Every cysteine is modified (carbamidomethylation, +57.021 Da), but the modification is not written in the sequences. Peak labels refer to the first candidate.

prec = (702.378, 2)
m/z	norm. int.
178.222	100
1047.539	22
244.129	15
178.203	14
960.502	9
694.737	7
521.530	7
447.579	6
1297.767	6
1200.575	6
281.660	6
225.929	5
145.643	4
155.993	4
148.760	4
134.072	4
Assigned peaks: 960.502 = y9, 1047.539 = y10 +S, 244.129 = b3 +SGV
Assignment: SGVISGGASDLK(+114.04)AK (0.55); or SGVISGGASDLKAK(+114.04) (0.05)
Positional isomers that this scan does not fully resolve.
Observed mass: 1402.741 Da

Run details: Sample source (organism): Homo sapiens. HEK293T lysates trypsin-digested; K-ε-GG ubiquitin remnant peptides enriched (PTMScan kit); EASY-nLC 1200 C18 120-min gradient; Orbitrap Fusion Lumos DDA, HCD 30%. Experimental condition: strain: HEK293T; material: cells; genotype: mysterin wild type overexpression; extract: K-ε-GG ubiquitin remnant peptide enrichment. The protease here was trypsin. Peptides were fragmented with HCD and the spectra were recorded on Orbitrap Fusion Lumos.